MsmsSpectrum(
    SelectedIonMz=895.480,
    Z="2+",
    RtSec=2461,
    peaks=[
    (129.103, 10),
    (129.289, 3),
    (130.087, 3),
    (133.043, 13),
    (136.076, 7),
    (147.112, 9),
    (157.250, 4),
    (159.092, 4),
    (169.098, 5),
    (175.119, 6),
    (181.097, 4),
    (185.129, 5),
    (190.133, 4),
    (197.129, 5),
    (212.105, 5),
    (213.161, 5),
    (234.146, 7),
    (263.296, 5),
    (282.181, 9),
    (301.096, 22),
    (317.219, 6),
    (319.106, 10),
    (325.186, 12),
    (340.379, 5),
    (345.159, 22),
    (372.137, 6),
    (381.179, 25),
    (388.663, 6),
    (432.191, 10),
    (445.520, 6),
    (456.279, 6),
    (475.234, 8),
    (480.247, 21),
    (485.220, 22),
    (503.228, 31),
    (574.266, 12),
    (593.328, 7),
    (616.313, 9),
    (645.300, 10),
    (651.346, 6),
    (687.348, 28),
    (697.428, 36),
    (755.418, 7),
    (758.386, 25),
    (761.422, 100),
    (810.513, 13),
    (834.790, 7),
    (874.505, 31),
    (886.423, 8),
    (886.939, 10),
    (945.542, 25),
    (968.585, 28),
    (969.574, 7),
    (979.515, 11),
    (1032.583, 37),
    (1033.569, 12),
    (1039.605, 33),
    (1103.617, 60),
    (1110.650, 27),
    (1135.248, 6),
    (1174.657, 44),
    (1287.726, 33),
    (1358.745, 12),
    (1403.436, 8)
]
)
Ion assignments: 147.112 y1, 234.146 y2, 381.179 y3, 480.247 y4, 593.328 y5, 761.422 y7, 874.505 y8, 945.542 y9, 1032.583 y10, 1103.617 y11, 1174.657 y12, 1287.726 y13, 185.129 b2, 345.159 b3, 432.191 b4, 503.228 b5, 616.313 b6, 687.348 b7, 758.386 b8, 129.103 y1-H2O, 130.087 y1-NH3, 697.428 y7-CH4SO, 810.513 y8-CH4SO, 1110.650 y12-CH4SO, 485.220 b5-H2O, 475.234 a5, 169.098 int PA, 213.161 int LV, 282.181 int ALP, 301.096 int C(+57.02)SA-H2O, 319.106 int C(+57.02)SA, 133.043 C(cam) immonium
Best match: AIC(+57.02)SALAASALPALVM(+15.99)SK 99%
Molecular formula: C77H136N20O24S2
Calculated mass: 1788.9478 Da
Backbone bonds with an ion: 15 of 17
Protein match: Large ribosomal subunit protein uL4 (RPL4, P36578)
Position in protein: 123-140
Protein's organism: Homo sapiens
Neutral mass: 1788.945 Da
Stretches of unproven order: A1-I2, P12-A13

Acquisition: In terms of species, the sample is from Homo sapiens. Sample details: run type: fraction series; strain: Hep3B; material: cells; health: hepatocellular carcinoma; method: Q Exactive, data-dependent LC-MS/MS; fraction: fraction 20. The spectra were recorded with HCD fragmentation.